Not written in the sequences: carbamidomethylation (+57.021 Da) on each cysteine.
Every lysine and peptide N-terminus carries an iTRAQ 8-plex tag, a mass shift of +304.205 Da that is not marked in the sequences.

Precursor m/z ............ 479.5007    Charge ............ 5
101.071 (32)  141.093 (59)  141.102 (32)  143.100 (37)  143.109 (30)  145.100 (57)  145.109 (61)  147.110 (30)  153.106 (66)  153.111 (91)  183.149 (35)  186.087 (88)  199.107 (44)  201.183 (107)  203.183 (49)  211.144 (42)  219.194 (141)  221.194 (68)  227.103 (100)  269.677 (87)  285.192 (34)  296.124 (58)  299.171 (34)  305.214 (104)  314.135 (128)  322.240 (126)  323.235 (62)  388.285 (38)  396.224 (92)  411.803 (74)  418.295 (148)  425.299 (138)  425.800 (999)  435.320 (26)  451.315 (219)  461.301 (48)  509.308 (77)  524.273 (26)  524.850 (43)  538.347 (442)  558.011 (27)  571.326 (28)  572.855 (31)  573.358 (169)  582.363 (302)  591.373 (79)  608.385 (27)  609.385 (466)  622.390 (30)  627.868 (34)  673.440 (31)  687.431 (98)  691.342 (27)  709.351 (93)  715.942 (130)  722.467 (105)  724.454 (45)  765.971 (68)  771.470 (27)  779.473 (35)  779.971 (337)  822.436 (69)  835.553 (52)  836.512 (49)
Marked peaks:
b2(2+) 425.80
y3 609.39
y2 538.35
b9(2+) 779.97
b5(2+) 582.36
y1 451.32
b5-H2O(2+) 573.36
b1 418.30
b8(2+) 715.94
int. PES 314.14
y4 722.47
cleaved tag 305.21
int. PE 227.10
b7(2+) 687.43
int. PLGQ 396.22
int. GQ 186.09
y2(2+) 269.68
y3-H2O 591.37
int. PLGQL 509.31
int. PES-H2O 296.12
y5 835.55
b10(2+) 836.51
int. PE-CO 199.11
int. PL 211.14
int. PL-CO 183.15
int. LGQ 299.17
imm. Q 101.07
int. PLGQLL 622.39
int. PESPL 524.27
Proposed sequence: IKPESPLGQLLASK
ID confidence: 0.99
Competing matches: nothing close
Mods: only the fixed ones
Chemical formula: C88[13C]21H189N26[15N]3O29
Theoretical neutral mass: 2392.4822 Da
Explained intensity: 70%
Bonds covered: 10 of 13
Order taken from the database: P3-S5, P6-L7

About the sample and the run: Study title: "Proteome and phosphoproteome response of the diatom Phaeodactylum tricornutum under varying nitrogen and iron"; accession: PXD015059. Sample species: Phaeodactylum tricornutum. Sample details: material: cells; fraction: fraction 4. What were the spectra measured on? LTQ Orbitrap Velos.